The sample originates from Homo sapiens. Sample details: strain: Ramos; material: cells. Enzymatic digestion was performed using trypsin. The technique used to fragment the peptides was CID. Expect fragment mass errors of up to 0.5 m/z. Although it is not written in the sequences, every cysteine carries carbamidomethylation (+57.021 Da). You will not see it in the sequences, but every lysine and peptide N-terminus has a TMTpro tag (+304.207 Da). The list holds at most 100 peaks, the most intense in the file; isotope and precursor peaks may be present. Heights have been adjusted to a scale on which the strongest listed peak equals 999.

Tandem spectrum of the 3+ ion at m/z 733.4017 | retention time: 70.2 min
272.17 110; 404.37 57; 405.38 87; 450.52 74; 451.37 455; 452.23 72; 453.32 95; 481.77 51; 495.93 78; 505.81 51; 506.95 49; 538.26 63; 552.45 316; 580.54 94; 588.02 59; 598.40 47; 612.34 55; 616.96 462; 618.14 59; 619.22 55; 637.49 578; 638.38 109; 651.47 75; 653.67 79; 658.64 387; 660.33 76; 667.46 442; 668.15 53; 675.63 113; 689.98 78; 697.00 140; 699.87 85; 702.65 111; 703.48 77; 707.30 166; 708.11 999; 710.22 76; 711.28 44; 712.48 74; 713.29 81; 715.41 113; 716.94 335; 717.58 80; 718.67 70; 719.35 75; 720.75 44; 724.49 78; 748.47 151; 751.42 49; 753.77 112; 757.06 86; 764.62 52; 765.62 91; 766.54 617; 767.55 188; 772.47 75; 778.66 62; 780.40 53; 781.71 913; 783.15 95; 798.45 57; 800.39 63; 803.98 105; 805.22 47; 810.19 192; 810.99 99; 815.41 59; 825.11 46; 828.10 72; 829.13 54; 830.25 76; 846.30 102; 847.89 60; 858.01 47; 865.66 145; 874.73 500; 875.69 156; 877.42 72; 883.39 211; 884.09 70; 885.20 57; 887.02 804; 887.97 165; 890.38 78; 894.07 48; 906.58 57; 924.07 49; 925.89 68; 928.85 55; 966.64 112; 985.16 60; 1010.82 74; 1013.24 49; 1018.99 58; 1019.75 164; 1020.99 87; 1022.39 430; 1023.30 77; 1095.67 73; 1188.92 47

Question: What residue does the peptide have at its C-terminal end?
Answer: K = lysine.

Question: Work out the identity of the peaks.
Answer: [(451.37, "y1"), (580.54, "y2"), (637.49, "y3"), (766.54, "y4"), (865.66, "y5"), (966.64, "y6"), (1095.67, "y7"), (713.29, "y10^2"), (660.33, "b3"), (552.45, "b7^2"), (616.96, "b8^2"), (667.46, "b9^2"), (716.94, "b10^2"), (781.71, "b11^2"), (810.19, "b12^2"), (874.73, "b13^2"), (748.47, "y4-H2O"), (658.64, "b9-H2O^2"), (708.11, "b10-H2O^2"), (638.38, "y3 M+1"), (767.55, "y4 M+1")]

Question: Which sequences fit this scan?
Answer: FHAIGCLETVEGEK
How sure: confident

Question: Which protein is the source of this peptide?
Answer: TNF receptor-associated factor 2 (TRAF2, Q12933), residues 218 to 231.

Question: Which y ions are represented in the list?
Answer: y1, y2, y3, y4, y5, y6, y7 and y10.

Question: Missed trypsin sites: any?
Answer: No missed cleavages.